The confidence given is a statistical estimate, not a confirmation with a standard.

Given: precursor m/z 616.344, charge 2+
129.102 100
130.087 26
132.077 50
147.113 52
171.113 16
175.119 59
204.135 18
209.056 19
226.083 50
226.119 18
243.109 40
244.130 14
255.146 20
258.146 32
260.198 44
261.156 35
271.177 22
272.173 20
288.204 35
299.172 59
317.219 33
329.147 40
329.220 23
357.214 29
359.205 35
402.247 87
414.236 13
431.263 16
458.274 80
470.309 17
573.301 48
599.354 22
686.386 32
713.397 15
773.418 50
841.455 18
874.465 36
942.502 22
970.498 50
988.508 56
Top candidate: STKEEIIAVNK
Confidence in the match: very likely, 90%
Mods: none
Bonds covered: 4 of 10
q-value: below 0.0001
Protein: Septum formation initiator (HMPREF0397_0873, D5RCD8)
Measured neutral mass: 1230.673 Da
Residues the ladder does not order: S1-E5, A8-V9
Annotation:
129.102 100 y(1)-18
130.087 26 y(1)-17
132.077 50 n/a
147.113 52 y(1)
171.113 16 n/a
175.119 59 n/a
204.135 18 n/a
209.056 19 n/a
226.083 50 n/a
226.119 18 n/a
243.109 40 n/a
244.130 14 y(2)-17
255.146 20 n/a
258.146 32 n/a
260.198 44 n/a
261.156 35 y(2)
271.177 22 n/a
272.173 20 n/a
288.204 35 n/a
299.172 59 b(3)-18
317.219 33 n/a
329.147 40 n/a
329.220 23 y(6)^2
357.214 29 n/a
359.205 35 n/a
402.247 87 n/a
414.236 13 y(4)-17
431.263 16 y(4)
458.274 80 n/a
470.309 17 n/a
573.301 48 n/a
599.354 22 n/a
686.386 32 n/a
713.397 15 n/a
773.418 50 n/a
841.455 18 n/a
874.465 36 n/a
942.502 22 n/a
970.498 50 n/a
988.508 56 n/a
Probably mixed in: NQNTSLDVSPR [z=2] - 175.119 y(1) | 243.109 b(2) | 272.173 y(2) | 359.205 y(3) | 458.274 y(4) | 573.301 y(5) | 686.386 y(6) | 773.418 y(7) | 874.465 y(8) | 988.508 y(9)

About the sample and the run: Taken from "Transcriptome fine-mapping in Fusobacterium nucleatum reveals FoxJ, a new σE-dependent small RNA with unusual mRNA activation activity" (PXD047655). The analysed material came from Fusobacterium nucleatum subsp. nucleatum ATCC 23726. Experimental condition: strain: ATCC 23726; material: cells; genome: NZ_CP028109.1. The proteins had been digested by trypsin. Instrument: Orbitrap Fusion (fragmentation by HCD).